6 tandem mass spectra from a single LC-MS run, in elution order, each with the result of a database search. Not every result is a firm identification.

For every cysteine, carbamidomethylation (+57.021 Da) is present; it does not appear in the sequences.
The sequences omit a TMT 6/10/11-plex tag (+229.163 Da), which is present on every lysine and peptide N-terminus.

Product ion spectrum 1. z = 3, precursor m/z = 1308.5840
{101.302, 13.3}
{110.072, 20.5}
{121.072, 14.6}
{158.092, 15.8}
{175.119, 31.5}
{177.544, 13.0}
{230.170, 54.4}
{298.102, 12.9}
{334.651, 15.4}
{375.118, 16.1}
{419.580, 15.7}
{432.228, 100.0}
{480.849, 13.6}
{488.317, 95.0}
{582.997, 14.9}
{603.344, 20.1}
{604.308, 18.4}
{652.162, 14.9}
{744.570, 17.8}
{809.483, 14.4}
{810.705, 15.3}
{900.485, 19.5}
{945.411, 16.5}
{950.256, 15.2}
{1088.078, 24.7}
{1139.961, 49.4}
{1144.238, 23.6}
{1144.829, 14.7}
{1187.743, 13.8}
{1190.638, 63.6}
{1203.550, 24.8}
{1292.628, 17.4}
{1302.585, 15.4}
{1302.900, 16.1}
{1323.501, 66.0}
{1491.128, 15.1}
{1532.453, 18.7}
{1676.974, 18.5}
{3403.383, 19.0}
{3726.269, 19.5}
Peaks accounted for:
* 175.119 = y1+
* 488.317 = y4+
* 603.344 = y5+
* 900.485 = y8+
* 432.228 = b2+
* 604.308 = b4+
* 158.092 = y1-NH3+
* 1302.585 = precursor-NH3+++
* 110.072 = imm H
* 230.170 = tag ion
Interpretation: SDTATGGECTGHDSHSQEPHGCSNQRPAEDLTVR at M+1
Confidence: 55%
Not ruled out: something else [45%]

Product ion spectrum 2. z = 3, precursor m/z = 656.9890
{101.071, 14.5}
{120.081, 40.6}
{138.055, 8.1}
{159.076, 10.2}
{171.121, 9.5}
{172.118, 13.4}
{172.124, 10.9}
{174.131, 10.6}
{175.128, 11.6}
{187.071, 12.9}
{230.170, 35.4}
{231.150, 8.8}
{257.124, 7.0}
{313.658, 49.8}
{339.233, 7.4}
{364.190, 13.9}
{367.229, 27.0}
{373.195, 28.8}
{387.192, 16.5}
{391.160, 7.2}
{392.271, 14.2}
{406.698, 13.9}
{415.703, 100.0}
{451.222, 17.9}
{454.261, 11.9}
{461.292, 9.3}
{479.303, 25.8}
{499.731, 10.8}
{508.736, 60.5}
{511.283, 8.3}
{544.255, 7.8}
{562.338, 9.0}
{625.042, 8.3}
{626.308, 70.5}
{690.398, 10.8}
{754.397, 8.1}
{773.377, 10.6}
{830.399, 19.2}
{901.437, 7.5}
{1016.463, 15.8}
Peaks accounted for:
* 754.397 = y5+
* 367.229 = b1+
* 454.261 = b2+
* 511.283 = b3+
* 626.308 = b4+
* 313.658 = b4++
* 773.377 = b5+
* 387.192 = b5++
* 830.399 = b6+
* 415.703 = b6++
* 901.437 = b7+
* 451.222 = b7++
* 1016.463 = b8+
* 508.736 = b8++
* 544.255 = b9++
* 406.698 = b6-H2O++
* 499.731 = b8-H2O++
* 339.233 = a1+
* 159.076 = internal-AD-CO
* 187.071 = internal-AD
* 257.124 = internal-AQG
* 391.160 = internal-DFGA
* 101.071 = imm Q
* 120.081 = imm F
* 230.170 = tag ion
Interpretation: HSGDFGADAQGAM(diox)SK
Confidence: 90%
Monoisotopic mass: 1967.9413 Da
Share of listed intensity explained: 75%
Backbone bonds with an ion: 10 of 14
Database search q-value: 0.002
Order not fixed by the main ion series: G11-K15

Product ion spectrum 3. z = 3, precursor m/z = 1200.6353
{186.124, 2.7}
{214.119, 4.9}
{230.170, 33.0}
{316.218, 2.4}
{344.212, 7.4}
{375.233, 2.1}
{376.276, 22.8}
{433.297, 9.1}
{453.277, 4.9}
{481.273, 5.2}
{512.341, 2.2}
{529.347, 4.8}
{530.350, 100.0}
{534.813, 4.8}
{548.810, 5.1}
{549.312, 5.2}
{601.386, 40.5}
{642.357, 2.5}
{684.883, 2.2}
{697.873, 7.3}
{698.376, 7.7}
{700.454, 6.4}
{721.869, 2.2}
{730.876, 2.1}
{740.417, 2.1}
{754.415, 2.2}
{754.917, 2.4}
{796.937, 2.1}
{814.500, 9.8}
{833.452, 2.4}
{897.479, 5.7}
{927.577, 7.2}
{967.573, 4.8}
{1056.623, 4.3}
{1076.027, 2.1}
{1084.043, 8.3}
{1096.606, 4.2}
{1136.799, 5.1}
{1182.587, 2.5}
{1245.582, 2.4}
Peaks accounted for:
* 376.276 = y1+
* 433.297 = y2+
* 530.350 = y3+
* 601.386 = y4+
* 700.454 = y5+
* 814.500 = y6+
* 927.577 = y7+
* 1056.623 = y8+
* 344.212 = b1+
* 481.273 = b2+
* 967.573 = b4+
* 1096.606 = b5+
* 548.810 = b5++
* 512.341 = y3-H2O+
* 316.218 = a1+
* 453.277 = a2+
* 186.124 = internal-VN-CO
* 214.119 = internal-VN
* 230.170 = tag ion
* 549.312 = b5++ M+1
Interpretation: NHKEEM(ox)SQLTGQNSGDVNVEINVAPGK at M+1
Confidence: 85%
Not ruled out: something else [15%]
Monoisotopic mass: 3597.8666 Da
Share of listed intensity explained: 79%
Backbone bonds with an ion: 12 of 26
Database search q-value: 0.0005
Order not fixed by the main ion series: K3-E4, M6-V19

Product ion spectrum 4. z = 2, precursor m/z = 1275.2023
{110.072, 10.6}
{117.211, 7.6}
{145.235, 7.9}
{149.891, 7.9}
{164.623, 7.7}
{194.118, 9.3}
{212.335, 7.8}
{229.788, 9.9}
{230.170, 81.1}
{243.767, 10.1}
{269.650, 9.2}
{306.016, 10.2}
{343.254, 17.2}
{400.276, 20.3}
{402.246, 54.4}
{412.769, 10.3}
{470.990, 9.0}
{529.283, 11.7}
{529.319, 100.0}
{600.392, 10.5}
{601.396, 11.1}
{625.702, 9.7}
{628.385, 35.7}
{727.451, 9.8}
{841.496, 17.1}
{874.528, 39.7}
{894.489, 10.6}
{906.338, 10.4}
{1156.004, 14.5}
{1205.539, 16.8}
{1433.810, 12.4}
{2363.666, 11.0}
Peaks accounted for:
* 402.246 = y3+
* 874.528 = y5+
* 343.254 = b1+
* 400.276 = b2+
* 529.319 = b3+
* 628.385 = b4+
* 727.451 = b5+
* 841.496 = b6+
* 600.392 = a4+
* 110.072 = imm H
* 230.170 = tag ion
* 601.396 = a4+ M+1
Interpretation: LGEVVNTHGPVEPDKDNIR at M+2
Confidence: 90%
Monoisotopic mass: 2546.3858 Da
Share of listed intensity explained: 67%
Backbone bonds with an ion: 8 of 18
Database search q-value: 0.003
Order not fixed by the main ion series: T7-D14, K15-D16, N17-R19

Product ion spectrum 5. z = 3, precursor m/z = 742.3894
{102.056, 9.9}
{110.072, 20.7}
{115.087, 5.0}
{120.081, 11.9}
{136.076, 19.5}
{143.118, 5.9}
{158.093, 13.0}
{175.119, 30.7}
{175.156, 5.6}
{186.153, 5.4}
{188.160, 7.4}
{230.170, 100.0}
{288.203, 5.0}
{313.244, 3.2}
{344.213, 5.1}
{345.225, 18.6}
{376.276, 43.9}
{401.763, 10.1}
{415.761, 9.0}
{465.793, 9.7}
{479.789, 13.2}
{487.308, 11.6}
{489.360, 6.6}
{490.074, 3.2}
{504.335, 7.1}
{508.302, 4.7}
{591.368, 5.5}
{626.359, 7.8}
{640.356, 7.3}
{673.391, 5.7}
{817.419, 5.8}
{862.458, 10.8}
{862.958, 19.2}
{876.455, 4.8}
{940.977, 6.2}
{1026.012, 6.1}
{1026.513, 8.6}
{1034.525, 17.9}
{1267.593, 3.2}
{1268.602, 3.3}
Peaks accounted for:
* 175.119 = y1+
* 288.203 = y2+
* 345.225 = y3+
* 817.419 = y7+
* 1267.593 = y11+
* 344.213 = b1+
* 415.761 = b3++
* 479.789 = b4++
* 508.302 = b5++
* 640.356 = b7++
* 876.455 = b11++
* 940.977 = b12++
* 158.093 = y1-NH3+
* 102.056 = imm E
* 120.081 = imm F
* 136.076 = imm Y
* 230.170 = tag ion
* 1268.602 = y11+ M+1
Interpretation: NKEQGTYED(-h2o)FVEGLR
Confidence: 85%
Not ruled out: something else [15%]
Monoisotopic mass: 2224.1530 Da
Share of listed intensity explained: 54%
Backbone bonds with an ion: 10 of 14
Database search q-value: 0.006
Order not fixed by the main ion series: K2-E3, T6-Y7, D9-V11

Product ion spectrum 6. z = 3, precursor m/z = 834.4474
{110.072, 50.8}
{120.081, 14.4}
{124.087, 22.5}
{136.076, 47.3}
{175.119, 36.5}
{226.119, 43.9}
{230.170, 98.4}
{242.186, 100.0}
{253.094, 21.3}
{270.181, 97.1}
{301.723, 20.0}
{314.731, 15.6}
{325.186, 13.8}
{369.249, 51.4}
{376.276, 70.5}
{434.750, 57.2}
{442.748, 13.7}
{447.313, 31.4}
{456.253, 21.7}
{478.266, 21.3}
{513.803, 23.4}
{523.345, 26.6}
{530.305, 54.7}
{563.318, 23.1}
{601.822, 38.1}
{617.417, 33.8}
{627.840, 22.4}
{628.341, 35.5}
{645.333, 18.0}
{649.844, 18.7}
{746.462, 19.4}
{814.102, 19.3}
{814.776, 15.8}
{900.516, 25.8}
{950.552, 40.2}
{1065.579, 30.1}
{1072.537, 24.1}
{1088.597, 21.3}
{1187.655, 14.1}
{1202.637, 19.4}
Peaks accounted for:
* 175.119 = y1+
* 1202.637 = y12+
* 601.822 = y12++
* 442.748 = b5++
* 478.266 = b6++
* 120.081 = imm F
* 136.076 = imm Y
* 230.170 = tag ion
Interpretation: YFSRTATEIVVQM(ox)AAANGIGR at M+1
Confidence: 40%
Not ruled out: GFSRNTYLTNHLRLHTGER [10%]; something else [50%]

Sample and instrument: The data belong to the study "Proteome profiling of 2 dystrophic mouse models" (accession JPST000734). The sample was prepared from Mus musculus. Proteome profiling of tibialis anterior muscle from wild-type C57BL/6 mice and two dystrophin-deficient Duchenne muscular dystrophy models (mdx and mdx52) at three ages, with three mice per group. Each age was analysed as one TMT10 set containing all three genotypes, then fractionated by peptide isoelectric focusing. Protease used: trypsin. Instrument used: Q Exactive. Fragmentation used: HCD.